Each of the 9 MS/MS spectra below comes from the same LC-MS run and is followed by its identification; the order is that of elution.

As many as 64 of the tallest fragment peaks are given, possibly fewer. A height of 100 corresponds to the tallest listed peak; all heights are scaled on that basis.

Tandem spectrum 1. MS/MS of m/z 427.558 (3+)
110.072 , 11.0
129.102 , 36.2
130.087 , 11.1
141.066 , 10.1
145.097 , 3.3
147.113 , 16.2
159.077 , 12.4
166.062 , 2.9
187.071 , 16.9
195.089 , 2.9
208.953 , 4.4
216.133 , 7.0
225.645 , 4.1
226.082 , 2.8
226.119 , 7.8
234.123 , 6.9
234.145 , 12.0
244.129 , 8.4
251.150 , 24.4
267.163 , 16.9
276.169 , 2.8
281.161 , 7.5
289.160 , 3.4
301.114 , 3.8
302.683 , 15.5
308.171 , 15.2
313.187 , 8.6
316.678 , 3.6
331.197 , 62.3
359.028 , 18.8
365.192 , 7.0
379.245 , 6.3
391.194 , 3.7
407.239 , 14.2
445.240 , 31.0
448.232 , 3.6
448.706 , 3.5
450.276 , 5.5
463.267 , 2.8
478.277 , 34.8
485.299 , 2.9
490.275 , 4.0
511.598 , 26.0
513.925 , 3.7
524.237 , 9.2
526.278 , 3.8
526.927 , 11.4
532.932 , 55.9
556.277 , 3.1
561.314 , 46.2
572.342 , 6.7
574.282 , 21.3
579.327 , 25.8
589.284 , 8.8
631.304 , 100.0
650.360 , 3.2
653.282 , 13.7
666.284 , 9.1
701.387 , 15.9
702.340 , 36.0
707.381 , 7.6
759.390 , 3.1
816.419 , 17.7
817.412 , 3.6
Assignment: LHGVATAGENPSK
Reliability: secure
Fragment annotation:
  631.304 y6
  331.197 y3
  561.314 b6-H2O
  129.102 y1-H2O
  702.340 y7
  478.277 b5
  445.240 y4
  579.327 b6
  251.150 b2
  574.282 y5
  187.071 int. GE
  147.113 y1
  308.171 b3
  407.239 b4
  159.077 int. GE-CO
  234.145 y2
  130.087 y1-NH3
  110.072 immonium H
  313.187 y3-H2O
  244.129 int. ATA
  226.119 int. ATA-H2O
  707.381 b8
  281.161 b6-H2O++
  365.192 int. HGVA
  216.133 y2-H2O
  379.245 a4
  301.114 int. GEN
  316.678 b7-H2O++
  650.360 b7
  556.277 y5-H2O
  195.089 int. HG

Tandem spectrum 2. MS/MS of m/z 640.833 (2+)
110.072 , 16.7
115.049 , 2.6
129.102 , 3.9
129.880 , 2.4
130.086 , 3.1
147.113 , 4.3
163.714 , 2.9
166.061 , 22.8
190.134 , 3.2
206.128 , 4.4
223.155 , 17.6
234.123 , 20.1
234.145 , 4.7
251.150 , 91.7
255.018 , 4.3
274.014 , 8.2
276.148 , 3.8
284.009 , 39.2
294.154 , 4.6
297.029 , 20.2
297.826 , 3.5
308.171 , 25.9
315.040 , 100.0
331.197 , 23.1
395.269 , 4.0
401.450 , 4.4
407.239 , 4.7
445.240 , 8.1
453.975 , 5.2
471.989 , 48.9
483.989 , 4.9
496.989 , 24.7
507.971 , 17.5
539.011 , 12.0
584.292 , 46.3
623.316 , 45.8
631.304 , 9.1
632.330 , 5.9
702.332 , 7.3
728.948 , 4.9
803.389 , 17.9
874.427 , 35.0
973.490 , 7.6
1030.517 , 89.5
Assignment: LHGVATAGENPSK
Reliability: secure
Fragment annotation:
  251.150 b2
  1030.517 y11
  584.292 y12++
  874.427 y9
  308.171 b3
  331.197 y3
  803.389 y8
  223.155 a2
  110.072 immonium H
  631.304 y6
  445.240 y4
  973.490 y10
  234.145 y2
  407.239 b4
  294.154 int. HGV
  147.113 y1
  129.102 y1-H2O
  130.086 y1-NH3

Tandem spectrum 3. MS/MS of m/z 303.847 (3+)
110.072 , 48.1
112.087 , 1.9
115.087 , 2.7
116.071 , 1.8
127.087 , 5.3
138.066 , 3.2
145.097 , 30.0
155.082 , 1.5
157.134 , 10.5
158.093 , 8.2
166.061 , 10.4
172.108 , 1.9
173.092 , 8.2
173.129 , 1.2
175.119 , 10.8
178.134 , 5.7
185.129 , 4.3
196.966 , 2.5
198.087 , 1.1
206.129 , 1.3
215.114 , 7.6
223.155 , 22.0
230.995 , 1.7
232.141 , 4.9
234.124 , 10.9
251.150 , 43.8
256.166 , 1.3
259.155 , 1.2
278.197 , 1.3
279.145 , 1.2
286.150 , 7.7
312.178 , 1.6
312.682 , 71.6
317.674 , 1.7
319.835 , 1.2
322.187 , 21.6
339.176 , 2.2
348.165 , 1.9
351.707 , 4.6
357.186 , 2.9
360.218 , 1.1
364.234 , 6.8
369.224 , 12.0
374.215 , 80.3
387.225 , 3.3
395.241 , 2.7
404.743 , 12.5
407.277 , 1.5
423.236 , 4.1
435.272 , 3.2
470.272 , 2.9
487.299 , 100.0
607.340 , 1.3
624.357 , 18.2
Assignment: TALHLAAGR
Reliability: secure
Fragment annotation:
  487.299 y5
  374.215 y4
  312.682 y6++
  110.072 immonium H
  251.150 int. LH
  145.097 a2
  223.155 int. LH-CO
  322.187 int. ALH
  624.357 y6
  404.743 y8++
  369.224 y7++
  175.119 y1
  157.134 int. AL-CO
  173.092 b2
  158.093 y1-NH3
  286.150 y3-NH3
  215.114 y2-NH3
  364.234 int. LHL
  232.141 y2
  185.129 int. AL
  423.236 b4
  435.272 int. ALHL
  357.186 y4-NH3
  470.272 y5-NH3
  395.241 a4
  112.087 immonium R-NH3
  155.082 b2-H2O
  256.166 int. LAA

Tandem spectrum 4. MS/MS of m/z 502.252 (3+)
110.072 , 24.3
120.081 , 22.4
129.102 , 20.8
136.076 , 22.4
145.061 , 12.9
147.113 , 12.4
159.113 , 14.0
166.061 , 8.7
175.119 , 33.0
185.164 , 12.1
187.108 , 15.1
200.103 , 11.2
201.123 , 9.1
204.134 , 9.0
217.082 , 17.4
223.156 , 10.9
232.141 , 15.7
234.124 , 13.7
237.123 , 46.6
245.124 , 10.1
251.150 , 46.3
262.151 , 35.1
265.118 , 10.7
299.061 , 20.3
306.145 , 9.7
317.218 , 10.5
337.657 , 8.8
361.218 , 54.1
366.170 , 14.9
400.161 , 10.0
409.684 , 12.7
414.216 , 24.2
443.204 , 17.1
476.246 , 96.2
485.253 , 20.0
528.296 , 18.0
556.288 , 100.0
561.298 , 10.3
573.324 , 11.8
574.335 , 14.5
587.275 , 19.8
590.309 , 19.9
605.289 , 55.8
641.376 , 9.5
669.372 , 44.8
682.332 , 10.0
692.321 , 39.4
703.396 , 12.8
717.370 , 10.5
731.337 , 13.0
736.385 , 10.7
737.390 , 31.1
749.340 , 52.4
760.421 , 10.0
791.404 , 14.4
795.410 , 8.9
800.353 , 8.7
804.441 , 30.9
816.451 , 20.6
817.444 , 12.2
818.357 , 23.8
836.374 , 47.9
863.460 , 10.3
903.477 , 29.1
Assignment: LHYAALSGSEDVSR
Reliability: secure
Fragment annotation:
  556.288 b5
  476.246 y4
  605.289 y5
  361.218 y3
  749.340 y7
  836.374 y8
  251.150 b2
  669.372 b6
  692.321 y6
  262.151 y2
  175.119 y1
  110.072 immonium H
  414.216 b3
  818.357 y8-H2O
  136.076 immonium Y
  485.253 b4
  587.275 y5-H2O
  528.296 a5
  217.082 int. SE
  443.204 int. HYAA
  187.108 int. VS
  366.170 y7-H2O++
  159.113 int. VS-CO
  234.124 b4-H2O++
  731.337 y7-H2O
  145.061 int. SG
  409.684 y8-H2O++
  223.156 a2
  245.124 y2-NH3
  306.145 int. YAA
  641.376 a6
  201.123 int. LS
  795.410 b8-H2O
  337.657 y6-H2O++

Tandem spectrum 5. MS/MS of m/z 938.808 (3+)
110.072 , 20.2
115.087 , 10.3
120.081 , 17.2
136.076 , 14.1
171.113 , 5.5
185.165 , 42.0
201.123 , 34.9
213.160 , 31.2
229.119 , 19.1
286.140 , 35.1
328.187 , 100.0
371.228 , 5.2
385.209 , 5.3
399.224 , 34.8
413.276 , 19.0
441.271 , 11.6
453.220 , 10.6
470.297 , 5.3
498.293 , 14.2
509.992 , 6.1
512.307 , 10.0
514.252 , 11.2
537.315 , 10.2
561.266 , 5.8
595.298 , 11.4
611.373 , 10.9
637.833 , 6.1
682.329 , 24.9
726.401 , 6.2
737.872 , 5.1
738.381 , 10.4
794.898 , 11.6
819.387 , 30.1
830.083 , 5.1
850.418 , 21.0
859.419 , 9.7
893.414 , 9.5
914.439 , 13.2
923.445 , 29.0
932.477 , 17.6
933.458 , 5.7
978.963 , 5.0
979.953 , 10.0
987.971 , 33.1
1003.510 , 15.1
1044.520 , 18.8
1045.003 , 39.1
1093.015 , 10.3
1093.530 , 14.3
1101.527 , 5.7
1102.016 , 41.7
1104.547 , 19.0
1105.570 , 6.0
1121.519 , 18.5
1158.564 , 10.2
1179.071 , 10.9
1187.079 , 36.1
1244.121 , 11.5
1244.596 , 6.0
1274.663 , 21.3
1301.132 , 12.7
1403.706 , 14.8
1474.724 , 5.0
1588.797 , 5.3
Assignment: LVDIGLDLEEQNAEGLTALHSAAGGSHP
Reliability: probable
Fragment annotation:
  328.187 b3
  185.165 a2
  1045.003 y21++
  286.140 int. DIG
  399.224 int. DIGL
  213.160 b2
  850.418 y18-H2O++
  110.072 immonium H
  413.276 a4
  498.293 b5
  441.271 b4
  1244.121 y25++
  611.373 b6
  1179.071 y24-NH3++
  979.953 y20-NH3++
  859.419 y18++
  726.401 b7
  933.458 y10
  385.209 int. VDIG
  470.297 a5

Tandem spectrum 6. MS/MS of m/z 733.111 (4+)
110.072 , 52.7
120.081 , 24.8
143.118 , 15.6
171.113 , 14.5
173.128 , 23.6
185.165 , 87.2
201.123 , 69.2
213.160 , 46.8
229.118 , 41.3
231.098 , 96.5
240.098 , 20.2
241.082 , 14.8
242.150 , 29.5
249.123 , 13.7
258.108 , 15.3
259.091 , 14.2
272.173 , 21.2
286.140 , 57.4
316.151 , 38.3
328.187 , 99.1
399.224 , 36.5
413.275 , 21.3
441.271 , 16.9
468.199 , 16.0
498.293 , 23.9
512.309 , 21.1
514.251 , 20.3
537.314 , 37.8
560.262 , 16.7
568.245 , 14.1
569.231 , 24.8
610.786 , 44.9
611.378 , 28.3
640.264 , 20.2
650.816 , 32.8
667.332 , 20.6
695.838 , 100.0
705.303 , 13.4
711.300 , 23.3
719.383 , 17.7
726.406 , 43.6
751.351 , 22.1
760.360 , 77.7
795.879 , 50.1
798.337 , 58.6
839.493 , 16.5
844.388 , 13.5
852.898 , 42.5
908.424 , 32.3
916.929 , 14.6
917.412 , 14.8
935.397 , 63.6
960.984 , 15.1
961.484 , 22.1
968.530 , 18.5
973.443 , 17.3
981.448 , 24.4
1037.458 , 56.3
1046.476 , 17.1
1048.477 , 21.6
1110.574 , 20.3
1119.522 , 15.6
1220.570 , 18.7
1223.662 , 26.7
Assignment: LVDIGLDLEEQNAEGLTALHSAAGGSHPD
Reliability: secure
Fragment annotation:
  695.838 y15++
  328.187 b3
  231.098 y2
  185.165 a2
  760.360 y16++
  201.123 int. DI-CO
  935.397 y10
  798.337 y9
  286.140 int. DIG
  1037.458 y21-NH3++
  110.072 immonium H
  795.879 y17++
  213.160 b2
  610.786 y13++
  726.406 b7
  852.898 y18++
  229.118 int. DI
  399.224 int. DIGL
  908.424 y19-NH3++
  611.378 b6
  569.231 y6
  981.448 y20++
  498.293 b5
  711.300 y8
  751.351 y16-H2O++
  1048.477 y11
  413.275 a4
  667.332 y14++
  640.264 y7
  240.098 int. EQ-H2O
  1220.570 y13
  968.530 b9
  441.271 b4
  560.262 y12++
  839.493 b8
  468.199 y10++
  143.118 int. IG-CO
  1119.522 y12
  258.108 int. EQ
  241.082 int. EE-H2O
  916.929 y19++
  171.113 int. IG
  259.091 int. EE
  844.388 y18-NH3++

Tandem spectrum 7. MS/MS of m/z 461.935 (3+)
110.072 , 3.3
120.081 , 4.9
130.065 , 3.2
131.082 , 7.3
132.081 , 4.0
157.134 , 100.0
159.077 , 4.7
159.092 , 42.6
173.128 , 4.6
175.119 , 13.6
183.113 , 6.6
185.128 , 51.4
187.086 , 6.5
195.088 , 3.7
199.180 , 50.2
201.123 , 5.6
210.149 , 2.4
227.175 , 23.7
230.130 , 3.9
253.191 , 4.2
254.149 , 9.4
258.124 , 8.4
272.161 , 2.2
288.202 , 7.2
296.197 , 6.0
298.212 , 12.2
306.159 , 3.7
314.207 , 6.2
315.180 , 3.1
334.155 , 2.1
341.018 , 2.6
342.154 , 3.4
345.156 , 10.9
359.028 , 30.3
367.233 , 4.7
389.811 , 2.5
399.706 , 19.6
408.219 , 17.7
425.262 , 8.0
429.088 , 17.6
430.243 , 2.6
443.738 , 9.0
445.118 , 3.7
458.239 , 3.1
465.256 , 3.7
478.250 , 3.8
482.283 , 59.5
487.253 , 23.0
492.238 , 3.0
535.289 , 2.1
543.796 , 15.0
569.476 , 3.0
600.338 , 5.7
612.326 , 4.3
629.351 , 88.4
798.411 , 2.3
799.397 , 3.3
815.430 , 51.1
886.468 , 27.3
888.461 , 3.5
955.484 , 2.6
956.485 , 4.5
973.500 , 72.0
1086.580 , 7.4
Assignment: ALLLSAWFGHLR
Reliability: secure
Fragment annotation:
  157.134 a2
  629.351 y5
  973.500 y8
  482.283 y4
  185.128 b2
  815.430 y6
  199.180 int. LL-CO
  159.092 immonium W
  886.468 y7
  227.175 int. LL
  487.253 y8++
  399.706 y6-NH3++
  408.219 y6++
  543.796 y9++
  175.119 y1
  298.212 b3
  345.156 int. SAW
  254.149 int. LSA-H2O
  443.738 y7++
  258.124 int. AW
  425.262 y3
  1086.580 y9
  131.082 int. SA-CO
  288.202 y2
  183.113 int. LS-H2O
  314.207 int. LLS
  296.197 int. LLS-H2O
  600.338 y10++
  201.123 int. LS
  120.081 immonium F
  159.077 int. SA
  173.128 int. LS-CO
  612.326 y5-NH3
  230.130 int. AW-CO
  478.250 y8-H2O++
  306.159 int. WF-CO
  195.088 int. GH
  465.256 y4-NH3
  342.154 int. FGH
  110.072 immonium H
  315.180 y5++
  458.239 int. LSAW
  955.484 y8-H2O
  798.411 y6-NH3
  272.161 int. LSA
  334.155 int. WF

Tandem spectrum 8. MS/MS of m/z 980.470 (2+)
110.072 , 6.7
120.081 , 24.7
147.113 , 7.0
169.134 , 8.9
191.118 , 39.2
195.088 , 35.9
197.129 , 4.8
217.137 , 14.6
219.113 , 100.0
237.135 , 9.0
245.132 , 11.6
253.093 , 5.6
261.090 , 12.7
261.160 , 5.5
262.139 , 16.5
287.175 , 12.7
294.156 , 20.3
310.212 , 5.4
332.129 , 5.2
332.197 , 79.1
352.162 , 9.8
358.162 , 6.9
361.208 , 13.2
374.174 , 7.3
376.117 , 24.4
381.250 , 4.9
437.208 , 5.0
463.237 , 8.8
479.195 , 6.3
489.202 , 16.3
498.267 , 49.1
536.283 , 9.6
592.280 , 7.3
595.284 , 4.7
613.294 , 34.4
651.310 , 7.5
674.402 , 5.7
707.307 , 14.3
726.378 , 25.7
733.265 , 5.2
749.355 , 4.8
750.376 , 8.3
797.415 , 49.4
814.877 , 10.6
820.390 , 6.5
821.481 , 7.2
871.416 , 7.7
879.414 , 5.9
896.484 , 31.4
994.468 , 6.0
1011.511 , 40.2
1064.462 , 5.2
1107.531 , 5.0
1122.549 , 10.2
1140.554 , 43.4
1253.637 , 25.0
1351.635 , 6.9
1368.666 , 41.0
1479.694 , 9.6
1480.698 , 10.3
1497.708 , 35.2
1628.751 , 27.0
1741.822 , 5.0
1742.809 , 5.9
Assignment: AFIMEDLEDVALDHVDK
Reliability: secure
Fragment annotation:
  219.113 b2
  332.197 b3
  797.415 y7
  498.267 y4
  1140.554 y10
  1368.666 y12
  1011.511 y9
  191.118 a2
  1497.708 y13
  613.294 y5
  896.484 y8
  1628.751 y14
  726.378 y6
  1253.637 y11
  120.081 immonium F
  376.117 int. MED
  262.139 y2
  489.202 int. IMED
  217.137 int. IM-CO
  707.307 b6
  361.208 y3
  261.090 int. ME
  245.132 int. IM
  814.877 y14++
  1480.698 y13-H2O isotope
  1122.549 y10-H2O
  352.162 int. DHV
  1479.694 y13-H2O
  237.135 int. HV
  463.237 b4
  871.416 y15++
  592.280 b5
  374.174 int. IME
  147.113 y1
  358.162 int. EDL
  1351.635 y12-NH3
  110.072 immonium H
  820.390 b7
  253.093 int. DH
  261.160 int. FI
  1064.462 b9
  1741.822 y15
  749.355 y13++
  595.284 y5-H2O

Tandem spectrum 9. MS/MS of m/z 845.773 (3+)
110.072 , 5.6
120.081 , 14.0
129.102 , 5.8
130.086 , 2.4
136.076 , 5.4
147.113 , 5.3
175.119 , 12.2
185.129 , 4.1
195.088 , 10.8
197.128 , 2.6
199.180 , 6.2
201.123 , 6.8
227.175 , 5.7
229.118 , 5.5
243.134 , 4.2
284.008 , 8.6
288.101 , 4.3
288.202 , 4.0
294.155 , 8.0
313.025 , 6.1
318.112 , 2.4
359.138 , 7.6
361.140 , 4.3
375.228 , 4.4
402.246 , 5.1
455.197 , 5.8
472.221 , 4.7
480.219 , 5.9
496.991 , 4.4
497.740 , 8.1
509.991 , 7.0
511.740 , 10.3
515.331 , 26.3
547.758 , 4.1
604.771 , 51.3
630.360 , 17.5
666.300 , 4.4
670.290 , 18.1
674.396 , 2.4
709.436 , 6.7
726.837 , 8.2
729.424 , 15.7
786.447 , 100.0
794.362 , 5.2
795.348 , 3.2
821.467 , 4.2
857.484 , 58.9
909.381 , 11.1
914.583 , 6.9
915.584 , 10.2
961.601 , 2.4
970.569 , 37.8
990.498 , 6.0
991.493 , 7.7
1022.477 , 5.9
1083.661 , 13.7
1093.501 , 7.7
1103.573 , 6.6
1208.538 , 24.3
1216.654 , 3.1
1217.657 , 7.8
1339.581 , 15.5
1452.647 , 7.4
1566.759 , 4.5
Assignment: AAEHAWQDIADMLLIAGVDLNLR
Reliability: secure
Fragment annotation:
  786.447 y7
  857.484 y8
  604.771 b11++
  970.569 y9
  515.331 y4
  1208.538 b11
  670.290 b12++
  630.360 y5
  729.424 y6
  1339.581 b12
  1083.661 y10
  175.119 y1
  909.381 b8
  511.740 b9++
  726.837 b13++
  1093.501 b10
  1452.647 b13
  201.123 int. DI-CO
  199.180 int. LL-CO
  480.219 b5
  1022.477 b9
  455.197 b8++
  227.175 int. LL
  110.072 immonium H
  229.118 int. DI
  794.362 b7
  402.246 y3
  666.300 b6
  185.129 int. IA
  288.202 y2
  318.112 int. ADM

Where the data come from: Material from Homo sapiens was analysed. Fragmentation used: HCD.